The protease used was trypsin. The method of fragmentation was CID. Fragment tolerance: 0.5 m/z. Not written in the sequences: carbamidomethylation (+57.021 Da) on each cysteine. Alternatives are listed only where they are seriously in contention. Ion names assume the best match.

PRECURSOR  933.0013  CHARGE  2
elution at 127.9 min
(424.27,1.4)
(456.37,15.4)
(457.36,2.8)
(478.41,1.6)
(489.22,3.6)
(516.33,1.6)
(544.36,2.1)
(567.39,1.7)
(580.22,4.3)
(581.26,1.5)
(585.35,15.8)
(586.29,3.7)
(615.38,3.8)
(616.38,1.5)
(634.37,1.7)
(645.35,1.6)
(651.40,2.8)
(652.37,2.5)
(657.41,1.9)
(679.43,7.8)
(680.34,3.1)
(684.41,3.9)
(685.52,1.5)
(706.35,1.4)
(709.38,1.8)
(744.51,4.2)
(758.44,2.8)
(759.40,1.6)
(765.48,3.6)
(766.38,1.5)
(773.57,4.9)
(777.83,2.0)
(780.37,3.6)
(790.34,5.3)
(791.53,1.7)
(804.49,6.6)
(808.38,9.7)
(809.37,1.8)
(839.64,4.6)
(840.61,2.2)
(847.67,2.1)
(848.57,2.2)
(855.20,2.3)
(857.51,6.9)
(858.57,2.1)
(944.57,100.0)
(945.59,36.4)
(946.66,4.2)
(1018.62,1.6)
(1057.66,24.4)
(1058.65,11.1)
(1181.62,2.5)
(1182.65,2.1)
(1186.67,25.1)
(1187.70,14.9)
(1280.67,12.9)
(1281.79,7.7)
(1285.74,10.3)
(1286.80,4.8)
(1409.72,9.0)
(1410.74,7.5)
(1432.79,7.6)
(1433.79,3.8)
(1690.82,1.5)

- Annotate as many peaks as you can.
  456.37 [y4], 585.35 [y5], 684.41 [y6], 847.67 [y7], 944.57 [y8], 1057.66 [y9], 1186.67 [y10], 1285.74 [y11], 1432.79 [y12], 773.57 [y13++], 855.20 [y14++], 580.22 [b5], 679.43 [b6], 808.38 [b7], 1018.62 [b9], 1181.62 [b10], 1280.67 [b11], 1409.72 [b12], 790.34 [b7-H2O], 651.40 [a6], 780.37 [a7], 457.36 [y4 iso1], 581.26 [b5 iso1], 586.29 [y5 iso1], 680.34 [b6 iso1], 685.52 [y6 iso1], 791.53 [b7-H2O iso1], 809.37 [b7 iso1], 945.59 [y8 iso1], 1058.65 [y9 iso1], 1182.65 [b10 iso1], 1187.70 [y10 iso1], 1281.79 [b11 iso1], 1286.80 [y11 iso1], 1410.74 [b12 iso1], 1433.79 [y12 iso1]

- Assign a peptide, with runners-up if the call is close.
  1) GVYIM(+15.99)VELPYVEPLAR | secure, 99%

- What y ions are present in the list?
  y4, y5, y6, y7, y8, y9, y10, y11, y12, y13 and y14.

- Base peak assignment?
  Identity of m/z 944.57: y8 - the last 8 residues (PYVEPLAR), charge 1+.

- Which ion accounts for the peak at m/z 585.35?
  The peak at m/z 585.35 belongs to y5, i.e. the last 5 residues (EPLAR), charge 1+.